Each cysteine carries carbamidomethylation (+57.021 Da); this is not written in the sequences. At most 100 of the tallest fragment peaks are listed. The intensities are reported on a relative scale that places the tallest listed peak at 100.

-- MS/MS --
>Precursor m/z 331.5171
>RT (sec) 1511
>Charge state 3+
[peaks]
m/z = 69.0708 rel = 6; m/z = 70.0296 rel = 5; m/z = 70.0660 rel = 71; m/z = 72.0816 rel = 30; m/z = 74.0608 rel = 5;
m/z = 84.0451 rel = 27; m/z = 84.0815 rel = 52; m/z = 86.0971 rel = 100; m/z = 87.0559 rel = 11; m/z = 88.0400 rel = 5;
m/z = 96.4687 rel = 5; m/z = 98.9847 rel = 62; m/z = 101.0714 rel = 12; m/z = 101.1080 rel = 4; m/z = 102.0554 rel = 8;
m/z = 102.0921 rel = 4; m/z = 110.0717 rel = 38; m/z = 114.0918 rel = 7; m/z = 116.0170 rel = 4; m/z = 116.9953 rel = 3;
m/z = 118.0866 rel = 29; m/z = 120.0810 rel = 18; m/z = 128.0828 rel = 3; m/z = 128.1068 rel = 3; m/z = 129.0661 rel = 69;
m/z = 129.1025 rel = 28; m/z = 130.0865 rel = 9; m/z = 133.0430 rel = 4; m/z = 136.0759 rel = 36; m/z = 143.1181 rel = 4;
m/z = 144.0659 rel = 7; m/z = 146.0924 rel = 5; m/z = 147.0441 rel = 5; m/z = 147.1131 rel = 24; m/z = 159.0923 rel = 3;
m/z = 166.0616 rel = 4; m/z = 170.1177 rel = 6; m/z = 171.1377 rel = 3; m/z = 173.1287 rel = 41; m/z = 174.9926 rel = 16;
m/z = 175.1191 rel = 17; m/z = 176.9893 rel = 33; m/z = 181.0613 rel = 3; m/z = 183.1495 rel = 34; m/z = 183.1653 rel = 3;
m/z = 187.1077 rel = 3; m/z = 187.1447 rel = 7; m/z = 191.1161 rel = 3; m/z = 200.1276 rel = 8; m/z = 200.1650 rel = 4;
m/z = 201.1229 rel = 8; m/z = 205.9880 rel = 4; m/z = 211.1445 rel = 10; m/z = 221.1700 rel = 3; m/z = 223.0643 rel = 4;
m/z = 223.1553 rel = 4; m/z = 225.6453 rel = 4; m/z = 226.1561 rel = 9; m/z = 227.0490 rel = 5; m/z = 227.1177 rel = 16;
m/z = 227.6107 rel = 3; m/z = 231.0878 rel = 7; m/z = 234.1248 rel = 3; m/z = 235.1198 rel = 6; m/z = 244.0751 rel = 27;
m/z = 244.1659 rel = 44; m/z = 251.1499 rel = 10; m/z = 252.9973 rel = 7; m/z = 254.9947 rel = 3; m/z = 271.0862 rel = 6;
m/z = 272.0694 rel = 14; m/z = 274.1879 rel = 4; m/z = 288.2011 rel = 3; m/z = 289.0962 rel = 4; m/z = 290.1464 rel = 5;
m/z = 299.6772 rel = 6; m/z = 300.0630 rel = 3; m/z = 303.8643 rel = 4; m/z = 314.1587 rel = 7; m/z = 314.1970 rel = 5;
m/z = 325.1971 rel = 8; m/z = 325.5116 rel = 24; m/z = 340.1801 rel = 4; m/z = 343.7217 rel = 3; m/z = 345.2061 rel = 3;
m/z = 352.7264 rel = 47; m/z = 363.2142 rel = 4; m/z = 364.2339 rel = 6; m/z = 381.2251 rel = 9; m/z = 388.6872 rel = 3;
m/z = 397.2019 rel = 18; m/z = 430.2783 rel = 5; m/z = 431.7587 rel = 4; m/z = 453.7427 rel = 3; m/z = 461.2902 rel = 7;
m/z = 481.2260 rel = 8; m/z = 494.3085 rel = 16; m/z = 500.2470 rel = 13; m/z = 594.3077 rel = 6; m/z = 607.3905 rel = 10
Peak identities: 147.11 (y1+) | 74.06 (y1++) | 244.17 (y2+) | 381.23 (y3+) | 191.12 (y3++) | 494.31 (y4+) | 607.39 (y5+) | 352.73 (y6++) | 289.10 (b2+) | 129.10 (y1-H2O+) | 130.09 (y1-NH3+) | 226.16 (y2-H2O+) | 363.21 (y3-H2O+) | 271.09 (b2-H2O+) | 272.07 (b2-NH3+) | 481.23 (b4-H2O+) | 594.31 (b5-H2O+) | 101.07 (a1+) | 325.51 (precursor-H2O+++) | 364.23 (internal IIH) | 461.29 (internal PIIH) | 70.07 (imm P) | 84.05 (imm Q-NH3) | 84.08 (imm K-NH3) | 86.10 (imm L/I) | 101.11 (imm K) | 110.07 (imm H) | 133.04 (imm C(cam))
Sequence: QCPIIHPK (confident)
Mods: only the fixed ones
Monoisotopic mass: 991.5273 Da
Backbone bonds with an ion: 6 of 7
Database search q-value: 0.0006
Residues whose order the peaks leave open: Q1-C2

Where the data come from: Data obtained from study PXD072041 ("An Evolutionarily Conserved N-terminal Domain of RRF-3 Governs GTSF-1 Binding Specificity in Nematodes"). The study covers Caenorhabditis briggsae and Pristionchus pacificus. Recorded for this sample: material: whole animals (gravid adults); genotype: wild type; treatment: IgG control (rabbit IgG); time: adult; extract: immunoprecipitation. The proteins were cleaved with trypsin. Data were collected with HCD fragmentation on Q Exactive Plus.